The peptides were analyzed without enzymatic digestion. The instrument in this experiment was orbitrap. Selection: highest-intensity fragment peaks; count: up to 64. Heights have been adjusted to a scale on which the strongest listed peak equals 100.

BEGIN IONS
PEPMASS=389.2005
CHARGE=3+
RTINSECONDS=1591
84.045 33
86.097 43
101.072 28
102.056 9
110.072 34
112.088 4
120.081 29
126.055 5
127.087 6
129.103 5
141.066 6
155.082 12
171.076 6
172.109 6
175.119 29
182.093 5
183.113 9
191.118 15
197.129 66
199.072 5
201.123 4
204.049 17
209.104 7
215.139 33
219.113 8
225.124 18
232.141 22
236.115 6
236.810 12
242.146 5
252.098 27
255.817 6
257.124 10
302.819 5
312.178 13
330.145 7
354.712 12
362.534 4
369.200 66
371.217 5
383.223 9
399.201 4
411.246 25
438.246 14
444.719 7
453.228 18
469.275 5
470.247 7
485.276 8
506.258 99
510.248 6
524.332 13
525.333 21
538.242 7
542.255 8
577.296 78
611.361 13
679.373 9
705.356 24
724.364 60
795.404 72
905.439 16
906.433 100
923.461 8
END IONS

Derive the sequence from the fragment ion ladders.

The neutral mass calculated from the precursor m/z 389.2005 and charge 3+ is 1164.580 Da.

Starting from water plus a proton (19.018), the y series reads from the C-terminus:
y1 175.119: +156.101 = R
y2 232.141: +57.022 = G
y3 369.200: +137.059 = H
y4 506.258: +137.058 = H
y5 577.296: +71.038 = A
y6 724.364: +147.068 = F
y7 795.404: +71.040 = A
y8 923.461: +128.057 = Q
From the end of the y ladder to the whole peptide (MH+): 242.13 = possibly E + L/I, or K + N (order not shown)

Combined: (242.13 Da)QAFAHHGR. These steps give only the mass of each gap.

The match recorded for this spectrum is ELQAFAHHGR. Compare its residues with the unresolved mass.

- EL: calculated 242.127, observed 242.13
Its calculated mass is 1164.579 Da, and the precursor gives 1164.580.

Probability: 99%
Matched peaks:
y1 175.12
y2 232.14
y3 369.20
y4 506.26
y5 577.30
y6 724.36
y7 795.40
y8 923.46
b7++ 399.20
y8-NH3 906.43
b2-H2O 225.12
a1 102.06
a2 215.14
int(AF-CO) 191.12
int(AH) 209.10
int(AF) 219.11
immonium E-H2O 84.05
immonium L/I 86.10
immonium Q 101.07
immonium H 110.07
immonium R-NH3 112.09
immonium F 120.08